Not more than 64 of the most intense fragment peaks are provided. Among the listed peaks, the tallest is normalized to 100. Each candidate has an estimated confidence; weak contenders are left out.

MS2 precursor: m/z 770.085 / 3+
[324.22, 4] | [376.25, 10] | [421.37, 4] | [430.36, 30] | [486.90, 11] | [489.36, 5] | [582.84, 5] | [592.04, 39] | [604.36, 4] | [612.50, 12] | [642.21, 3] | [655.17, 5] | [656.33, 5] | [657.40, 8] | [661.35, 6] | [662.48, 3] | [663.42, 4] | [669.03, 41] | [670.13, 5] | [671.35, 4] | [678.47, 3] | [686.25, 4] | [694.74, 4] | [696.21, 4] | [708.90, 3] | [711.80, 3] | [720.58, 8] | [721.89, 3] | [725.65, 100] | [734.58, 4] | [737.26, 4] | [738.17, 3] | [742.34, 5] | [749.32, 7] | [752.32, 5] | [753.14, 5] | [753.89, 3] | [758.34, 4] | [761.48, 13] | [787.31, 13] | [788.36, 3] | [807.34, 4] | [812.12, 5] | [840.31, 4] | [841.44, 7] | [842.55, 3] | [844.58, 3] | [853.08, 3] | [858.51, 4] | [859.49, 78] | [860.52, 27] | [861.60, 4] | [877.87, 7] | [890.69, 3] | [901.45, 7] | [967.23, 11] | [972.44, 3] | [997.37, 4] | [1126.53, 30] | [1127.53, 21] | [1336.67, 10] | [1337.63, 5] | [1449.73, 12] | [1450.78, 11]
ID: (ac)-MEHVFTPLEPLLPTGDLK(tmt) (0.99)
Elemental formula: C104[13C]4H171N22[15N]O30S; Calculated monoisotopic mass: 2307.2387 Da; Explained intensity: 79%; Backbone bonds with an ion: 11 of 17; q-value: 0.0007; Precursor neutral mass: 2307.233 Da
Interpreted peaks: 725.65 (b12^2+), 859.49 (y6), 669.03 (b11^2+), 592.04 (y9^2+), 1126.53 (b9), 430.36 (y6^2+), 860.52 (y6 isotope), 1127.53 (b9 isotope), 761.48 (y12^2+), 787.31 (b6), 612.50 (b10^2+), 1449.73 (b12), 1450.78 (b12 isotope), 486.90 (y7^2+), 967.23 (b17^2+), 376.25 (y1), 1336.67 (b11), 901.45 (b16-H2O^2+), 841.44 (y6-H2O), 661.35 (y4), 656.33 (y10^2+), 1337.63 (b11 isotope), 489.36 (y2), 812.12 (y13^2+), 604.36 (y3), 997.37 (b8), 686.25 (b5), 788.36 (b6 isotope), 662.48 (y4 isotope), 853.08 (b15^2+)

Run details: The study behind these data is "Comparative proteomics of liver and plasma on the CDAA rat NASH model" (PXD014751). The sample analysed here came from Rattus norvegicus. Experimental condition: strain: Han Wistar (RjHan:WI); time: 12 weeks on diet; diet: CDAA and CSAA animals mixed in one TMT plex. Peptides were generated by digestion with trypsin. Peptides were fragmented with CID and the spectra were recorded on Orbitrap Fusion Lumos. Fragment m/z values are accurate only to about 0.5.